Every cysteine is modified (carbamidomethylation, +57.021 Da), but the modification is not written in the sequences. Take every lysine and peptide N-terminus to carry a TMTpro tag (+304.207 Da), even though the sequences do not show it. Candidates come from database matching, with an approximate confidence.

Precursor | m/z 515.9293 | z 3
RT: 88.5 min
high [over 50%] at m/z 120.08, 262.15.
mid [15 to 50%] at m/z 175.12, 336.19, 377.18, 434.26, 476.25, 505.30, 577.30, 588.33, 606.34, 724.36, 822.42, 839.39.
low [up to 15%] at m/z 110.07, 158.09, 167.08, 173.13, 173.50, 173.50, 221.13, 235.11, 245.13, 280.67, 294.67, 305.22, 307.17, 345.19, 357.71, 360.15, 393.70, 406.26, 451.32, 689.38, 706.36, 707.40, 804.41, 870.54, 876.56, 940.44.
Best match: EATTDFTVDSR (confident, 99%)
Modified residues: only the fixed ones
Formula: C59[13C]7H105N15[15N]2O25
Calculated mass: 1544.7643 Da
Intensity explained: 80%
Bond coverage: 10 of 10
Protein: Filamin-B (Flnb, Q80X90)
Position in protein: 1246-1256
Protein's organism: Mus musculus
Annotation:
120.08 → Imm-F
158.09 → y(1)-NH3
175.12 → y(1)
245.13 → y(2)-NH3
262.15 → y(2)
305.22 → cleaved tag
360.15 → y(3)-NH3
377.18 → y(3)
406.26 → a(1)
434.26 → b(1)
476.25 → y(4)
505.30 → b(2)
577.30 → y(5)
588.33 → b(3)-H2O
606.34 → b(3)
689.38 → b(4)-H2O
706.36 → y(6)-H2O
707.40 → b(4)
724.36 → y(6)
804.41 → b(5)-H2O
822.42 → b(5)
839.39 → y(7)
940.44 → y(8)

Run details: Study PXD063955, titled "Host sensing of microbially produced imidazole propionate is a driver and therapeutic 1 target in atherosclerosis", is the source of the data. Sample: Mus musculus. The enzyme used for digestion was trypsin. Spectra were acquired by HCD fragmentation; the instrument was Orbitrap Fusion.